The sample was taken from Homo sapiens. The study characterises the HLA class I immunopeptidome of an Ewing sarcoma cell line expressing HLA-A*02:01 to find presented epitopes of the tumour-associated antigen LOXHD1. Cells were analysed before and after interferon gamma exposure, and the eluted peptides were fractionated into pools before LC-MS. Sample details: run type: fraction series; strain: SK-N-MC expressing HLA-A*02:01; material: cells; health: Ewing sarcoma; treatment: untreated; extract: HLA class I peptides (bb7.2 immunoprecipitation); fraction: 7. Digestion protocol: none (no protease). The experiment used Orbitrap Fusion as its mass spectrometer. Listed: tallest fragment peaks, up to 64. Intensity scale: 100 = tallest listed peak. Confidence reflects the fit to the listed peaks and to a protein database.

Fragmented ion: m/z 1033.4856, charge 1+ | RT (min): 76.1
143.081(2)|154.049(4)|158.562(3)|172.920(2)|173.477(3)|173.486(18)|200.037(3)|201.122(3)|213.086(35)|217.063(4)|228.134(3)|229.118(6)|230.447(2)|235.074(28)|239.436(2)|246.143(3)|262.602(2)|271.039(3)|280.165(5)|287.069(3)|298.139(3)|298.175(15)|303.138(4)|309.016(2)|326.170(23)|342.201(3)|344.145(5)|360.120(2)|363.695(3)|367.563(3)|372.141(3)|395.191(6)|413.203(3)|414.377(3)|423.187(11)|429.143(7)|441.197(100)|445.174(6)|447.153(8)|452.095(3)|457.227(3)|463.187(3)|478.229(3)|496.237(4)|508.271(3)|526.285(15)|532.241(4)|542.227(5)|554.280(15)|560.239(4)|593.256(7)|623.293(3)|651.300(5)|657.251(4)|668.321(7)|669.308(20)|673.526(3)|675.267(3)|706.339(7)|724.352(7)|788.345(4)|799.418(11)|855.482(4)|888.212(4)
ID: SM[+15.9949]PDIDLNL [low]; alternatively SM[+15.9949]PDLDLNL [low]
I/L variants: identical fragment masses.
Precursor neutral mass: 1032.478 Da
Peaks accounted for (first sequence): y2 = 246.143 | y7 = 799.418 | b2 = 235.074 | b4 = 447.153 | b5 = 560.239 | b6 = 675.267 | b7 = 788.345 | y2-H2O = 228.134 | y4-NH3 = 457.227 | b4-H2O = 429.143 | b5-CH4SO = 496.237 | b5-H2O = 542.227 | b6-H2O = 657.251 | b7-CH4SO = 724.352 | a5 = 532.241